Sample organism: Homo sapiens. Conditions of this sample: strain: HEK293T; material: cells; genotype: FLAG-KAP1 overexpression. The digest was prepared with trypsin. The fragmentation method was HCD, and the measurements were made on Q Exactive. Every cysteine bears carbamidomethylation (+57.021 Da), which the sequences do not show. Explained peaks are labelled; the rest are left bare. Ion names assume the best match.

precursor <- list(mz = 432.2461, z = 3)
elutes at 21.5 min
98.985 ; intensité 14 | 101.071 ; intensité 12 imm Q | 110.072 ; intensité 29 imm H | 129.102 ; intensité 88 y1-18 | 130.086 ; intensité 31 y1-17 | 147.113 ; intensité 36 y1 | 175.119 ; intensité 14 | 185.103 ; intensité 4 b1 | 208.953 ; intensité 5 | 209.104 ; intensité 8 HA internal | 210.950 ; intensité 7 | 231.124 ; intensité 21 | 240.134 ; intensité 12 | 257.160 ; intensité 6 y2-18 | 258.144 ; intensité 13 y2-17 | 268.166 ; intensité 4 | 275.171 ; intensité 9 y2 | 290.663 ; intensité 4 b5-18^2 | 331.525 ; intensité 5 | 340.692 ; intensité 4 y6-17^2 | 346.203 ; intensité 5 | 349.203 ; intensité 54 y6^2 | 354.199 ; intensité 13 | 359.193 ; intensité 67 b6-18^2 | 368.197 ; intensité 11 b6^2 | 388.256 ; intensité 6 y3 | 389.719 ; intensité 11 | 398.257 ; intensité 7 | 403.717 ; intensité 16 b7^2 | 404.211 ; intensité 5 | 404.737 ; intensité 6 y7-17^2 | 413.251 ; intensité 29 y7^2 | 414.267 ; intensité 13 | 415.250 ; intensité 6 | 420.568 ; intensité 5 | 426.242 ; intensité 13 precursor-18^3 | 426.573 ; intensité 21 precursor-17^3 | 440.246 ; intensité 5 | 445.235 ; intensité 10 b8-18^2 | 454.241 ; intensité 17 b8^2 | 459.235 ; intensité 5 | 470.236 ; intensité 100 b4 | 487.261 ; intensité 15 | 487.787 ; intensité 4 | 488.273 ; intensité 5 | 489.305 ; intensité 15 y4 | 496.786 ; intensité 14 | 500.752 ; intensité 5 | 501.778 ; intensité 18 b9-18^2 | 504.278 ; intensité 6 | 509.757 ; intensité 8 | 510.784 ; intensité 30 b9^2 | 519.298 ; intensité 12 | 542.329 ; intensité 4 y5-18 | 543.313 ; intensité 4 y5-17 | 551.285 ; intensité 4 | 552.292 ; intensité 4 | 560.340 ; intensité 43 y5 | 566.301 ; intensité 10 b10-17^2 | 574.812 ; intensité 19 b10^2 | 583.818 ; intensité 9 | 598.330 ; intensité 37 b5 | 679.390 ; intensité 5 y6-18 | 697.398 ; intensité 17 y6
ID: [Formyl]-RLGDKHATLQK
Confidence: good
Close rivals: nothing close
Mass error: +0.9 ppm | Backbone bonds with an ion: 8 of 10 | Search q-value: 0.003 | Organism: Homo sapiens | Neutral mass: 1293.716 Da